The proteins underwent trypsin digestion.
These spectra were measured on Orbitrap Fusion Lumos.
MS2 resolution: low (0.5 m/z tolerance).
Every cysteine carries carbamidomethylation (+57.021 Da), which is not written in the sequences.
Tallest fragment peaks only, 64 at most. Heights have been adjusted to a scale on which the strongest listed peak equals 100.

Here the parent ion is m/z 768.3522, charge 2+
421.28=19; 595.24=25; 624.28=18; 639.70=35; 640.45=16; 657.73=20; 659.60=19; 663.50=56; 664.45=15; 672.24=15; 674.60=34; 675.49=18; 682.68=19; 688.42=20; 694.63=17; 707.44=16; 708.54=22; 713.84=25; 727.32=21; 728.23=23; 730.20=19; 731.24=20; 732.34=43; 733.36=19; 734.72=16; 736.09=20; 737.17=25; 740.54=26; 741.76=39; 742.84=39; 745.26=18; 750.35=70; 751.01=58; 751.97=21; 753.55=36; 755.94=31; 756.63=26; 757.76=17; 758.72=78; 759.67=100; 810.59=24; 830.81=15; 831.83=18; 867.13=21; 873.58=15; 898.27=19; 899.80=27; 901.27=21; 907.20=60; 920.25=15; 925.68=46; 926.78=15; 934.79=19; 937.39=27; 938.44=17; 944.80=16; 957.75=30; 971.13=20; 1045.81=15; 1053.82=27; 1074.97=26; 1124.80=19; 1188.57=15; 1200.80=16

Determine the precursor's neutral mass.
Computed: 1534.690 Da. Method: (m/z − 1.00728) × 2.

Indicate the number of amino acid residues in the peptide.
Length: 13 residues.

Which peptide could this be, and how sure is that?
STFFQDFGNAM[Oxidation]VR (very strong)

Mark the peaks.
421.28: y3, 663.50: y6, 664.45: y6 isotope, 674.60: y11 2+, 708.54: b6-H2O, 759.67: precursor-H2O 2+, 810.59: y7, 873.58: b7, 925.68: y8, 926.78: y8 isotope, 1053.82: y9, 1200.80: y10